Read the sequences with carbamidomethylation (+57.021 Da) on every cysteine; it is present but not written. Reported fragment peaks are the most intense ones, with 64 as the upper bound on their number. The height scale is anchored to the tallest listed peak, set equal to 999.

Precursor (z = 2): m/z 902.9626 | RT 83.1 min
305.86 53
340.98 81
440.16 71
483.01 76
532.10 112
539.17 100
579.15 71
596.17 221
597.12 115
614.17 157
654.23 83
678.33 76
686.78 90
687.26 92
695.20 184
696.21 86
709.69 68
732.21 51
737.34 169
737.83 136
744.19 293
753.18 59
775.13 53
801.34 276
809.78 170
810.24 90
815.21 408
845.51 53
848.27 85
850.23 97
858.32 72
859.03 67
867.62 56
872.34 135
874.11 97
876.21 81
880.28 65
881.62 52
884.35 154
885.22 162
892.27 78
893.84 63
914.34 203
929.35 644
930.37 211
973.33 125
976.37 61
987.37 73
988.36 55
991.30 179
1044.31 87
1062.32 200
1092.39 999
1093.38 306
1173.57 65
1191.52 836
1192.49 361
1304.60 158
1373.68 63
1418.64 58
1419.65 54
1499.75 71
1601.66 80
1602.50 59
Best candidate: SVAENIVYGAFDVVHGK, almost certain, 99%
Bonds covered: 13 of 16; Source protein: Small ribosomal subunit protein uS7 (rpsG, A0A2K9Z0Z7); Protein positions: 37-53; Measured neutral mass: 1803.911 Da; Order not shown by the fragments: S1-V2, A3-E4, G16-K17
Fragment assignments:
  340.98 y3
  440.16 y4
  483.01 b5-H2O
  539.17 y5
  596.17 b6-H2O
  614.17 b6
  654.23 y6
  695.20 b7-H2O
  709.69 y13²⁺
  801.34 y7
  809.78 y15²⁺
  858.32 b8-H2O
  872.34 y8
  876.21 b8
  893.84 p-H2O²⁺
  929.35 y9
  930.37 y9 13C
  976.37 a10
  987.37 b10-NH3
  988.36 b10-NH3 13C
  1092.39 y10
  1093.38 y10 13C
  1173.57 y11-H2O
  1191.52 y11
  1192.49 y11 13C
  1304.60 y12
  1418.64 y13
  1419.65 y13 13C
  1601.66 b15
  1602.50 b15 13C

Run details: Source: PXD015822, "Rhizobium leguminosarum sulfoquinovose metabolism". This sample is of Rhizobium cf. leguminosarum origin. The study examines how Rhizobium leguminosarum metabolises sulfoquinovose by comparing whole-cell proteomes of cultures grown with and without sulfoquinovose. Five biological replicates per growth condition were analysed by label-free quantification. Sample conditions: material: whole cell lysate; treatment: sulfoquinovose. The peptides result from digestion with trypsin. Precursors were fragmented using CID; instrument: LTQ Orbitrap Elite. The fragment scans are low resolution (about ±0.5 m/z).